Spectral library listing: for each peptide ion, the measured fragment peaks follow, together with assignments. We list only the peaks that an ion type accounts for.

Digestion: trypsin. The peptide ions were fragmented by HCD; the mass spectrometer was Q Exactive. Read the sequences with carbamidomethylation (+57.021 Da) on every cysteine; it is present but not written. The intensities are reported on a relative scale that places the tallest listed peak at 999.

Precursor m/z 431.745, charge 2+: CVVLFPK
70.066 | 194 imm(P) / 72.081 | 851 imm(V) / 84.081 | 190 imm(K-NH3) / 86.097 | 453 imm(L/I) / 120.080 | 184 imm(F) / 129.102 | 262 y1-H2O / 130.086 | 65 y1-NH3 / 133.042 | 195 a1 / 147.112 | 151 y1 / 185.165 | 23 VL-CO internal /
213.159 | 67 VL internal / 226.154 | 109 y2-H2O / 232.110 | 999 a2 / 244.164 | 761 y2 / 260.105 | 225 b2 / 359.172 | 112 b3 / 391.232 | 211 y3 / 422.737 | 106 prec-H2O(2+) / 504.316 | 144 y4 / 603.383 | 468 y5 /
702.450 | 48 y6
Posterior probability: 99%